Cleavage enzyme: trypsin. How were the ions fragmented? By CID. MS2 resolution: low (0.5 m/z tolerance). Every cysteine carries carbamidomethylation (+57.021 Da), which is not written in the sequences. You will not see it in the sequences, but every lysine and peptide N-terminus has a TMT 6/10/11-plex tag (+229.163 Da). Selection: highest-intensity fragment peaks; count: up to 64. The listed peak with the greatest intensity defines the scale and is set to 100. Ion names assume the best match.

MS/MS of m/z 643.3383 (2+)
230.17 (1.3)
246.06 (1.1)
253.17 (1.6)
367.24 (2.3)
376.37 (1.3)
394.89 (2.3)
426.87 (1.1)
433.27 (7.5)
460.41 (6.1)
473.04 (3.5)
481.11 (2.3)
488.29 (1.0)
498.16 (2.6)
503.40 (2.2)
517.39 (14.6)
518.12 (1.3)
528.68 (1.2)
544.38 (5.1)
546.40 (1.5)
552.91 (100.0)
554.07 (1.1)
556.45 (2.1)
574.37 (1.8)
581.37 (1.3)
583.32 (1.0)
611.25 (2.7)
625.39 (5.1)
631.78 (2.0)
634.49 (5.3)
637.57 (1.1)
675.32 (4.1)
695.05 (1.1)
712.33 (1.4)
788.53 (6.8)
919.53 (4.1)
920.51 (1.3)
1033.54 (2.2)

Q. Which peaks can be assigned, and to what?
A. 253.17 [y2], 367.24 [y3], 498.16 [y4], 611.25 [y5], 503.40 [b3], 574.37 [b4], 675.32 [b5], 788.53 [b6], 919.53 [b7], 1033.54 [b8], 517.39 [b8²⁺], 481.11 [y4-NH3], 556.45 [b4-H2O], 634.49 [precursor-H2O²⁺], 920.51 [b7+i]

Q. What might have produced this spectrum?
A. {"TTAATLMNAY": "99%"}

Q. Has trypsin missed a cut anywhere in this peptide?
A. No, none.